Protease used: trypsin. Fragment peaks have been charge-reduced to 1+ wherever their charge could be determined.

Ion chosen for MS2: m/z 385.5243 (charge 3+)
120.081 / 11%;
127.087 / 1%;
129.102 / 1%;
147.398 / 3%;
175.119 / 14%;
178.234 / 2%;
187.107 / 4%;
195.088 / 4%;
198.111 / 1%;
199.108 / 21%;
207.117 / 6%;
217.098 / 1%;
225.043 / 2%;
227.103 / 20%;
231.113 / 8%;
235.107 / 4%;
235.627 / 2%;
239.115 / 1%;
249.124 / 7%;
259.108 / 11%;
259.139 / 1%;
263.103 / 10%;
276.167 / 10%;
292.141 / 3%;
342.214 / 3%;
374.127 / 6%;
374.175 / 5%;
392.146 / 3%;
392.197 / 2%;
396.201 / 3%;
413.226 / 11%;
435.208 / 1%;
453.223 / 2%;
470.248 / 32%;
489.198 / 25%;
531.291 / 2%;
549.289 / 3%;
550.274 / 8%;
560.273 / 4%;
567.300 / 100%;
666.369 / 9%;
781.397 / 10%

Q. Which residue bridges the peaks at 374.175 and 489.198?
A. They sit 115.023 apart, and that matches aspartate (D) (residue mass 115.027).

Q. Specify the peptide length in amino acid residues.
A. 10 residues in total.

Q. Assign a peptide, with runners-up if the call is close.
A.
- PEFDVPGHTR (confidence 99%)

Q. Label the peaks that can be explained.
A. y1 (175.12) | y2 (276.17) | y3 (413.23) | y3++ (207.12) | y4 (470.25) | y4++ (235.63) | y5 (567.30) | y6 (666.37) | y7 (781.40) | b2 (227.10) | b3 (374.18) | b4 (489.20) | y2-NH3 (259.14) | y3-NH3 (396.20) | y3-H2O++ (198.11) | y4-NH3 (453.22) | y5-H2O (549.29) | y5-NH3 (550.27) | a2 (199.11) | internal GH (195.09) | internal FD-CO (235.11) | internal HT (239.12) | internal FD (263.10) | internal PGH (292.14) | internal EFD (392.15) | F immonium (120.08)

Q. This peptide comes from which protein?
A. beta-N-acetylhexosaminidase (SFRICE_007528, A0A2H1WXN3, Spodoptera frugiperda), residues 291 to 300; number of other genes with the same peptide: 3.